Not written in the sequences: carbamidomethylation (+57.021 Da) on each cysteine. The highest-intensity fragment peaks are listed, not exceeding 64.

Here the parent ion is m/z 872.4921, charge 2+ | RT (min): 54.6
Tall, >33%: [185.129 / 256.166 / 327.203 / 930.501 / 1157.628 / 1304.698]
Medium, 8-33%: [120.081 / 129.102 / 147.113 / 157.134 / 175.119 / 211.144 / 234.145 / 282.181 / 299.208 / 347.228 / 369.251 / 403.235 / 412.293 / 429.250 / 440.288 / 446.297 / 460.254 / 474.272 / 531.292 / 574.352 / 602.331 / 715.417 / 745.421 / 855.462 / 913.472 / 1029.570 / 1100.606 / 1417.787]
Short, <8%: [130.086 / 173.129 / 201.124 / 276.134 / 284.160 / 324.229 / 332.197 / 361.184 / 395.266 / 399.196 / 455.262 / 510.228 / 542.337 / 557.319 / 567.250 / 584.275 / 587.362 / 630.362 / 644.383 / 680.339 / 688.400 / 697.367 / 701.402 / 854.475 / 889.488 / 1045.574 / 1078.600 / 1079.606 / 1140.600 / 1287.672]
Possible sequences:
1. ALAAIFGAVGQGNQVLSK - high, 99%
Modifications: none | Elemental formula: C78H130N22O23 | Precursor error: +1.0 ppm | Intensity explained: 78% | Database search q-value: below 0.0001 | Protein match: Cysteine--tRNA ligase (cysS1, Q0RBP0) | Location: 353-370 | Species: Frankia alni | Measured neutral mass: 1742.970 Da | Stretches of unproven order: A1-L2, G10-Q11
Labelled peaks:
immonium F 120.081
y1-H2O 129.102
y1-NH3 130.086
y1 147.113
a2 157.134
internal LS-CO 173.129
b2 185.129
internal LS 201.124
y2 234.145
b3 256.166
internal FGA 276.134
a4 299.208
b4 327.203
internal AIF 332.197
y3 347.228
internal LAAI 369.251
internal GNQV 399.196
internal AAIF 403.235
a5 412.293
b5 440.288
y4 446.297
internal NQVL 455.262
y5 574.352
b7 644.383
y6 688.400
b8 715.417
y7 745.421
y8-H2O 855.462
y9-NH3 913.472
y9 930.501
y10 1029.570
y11 1100.606
y12-NH3 1140.600
y12 1157.628
y13-NH3 1287.672
y13 1304.698
y14 1417.787

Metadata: Sample organism: Frankia alni ACN14a. Sample conditions: strain: ACN14a. The peptides come from proteins digested with trypsin. Run on Q Exactive.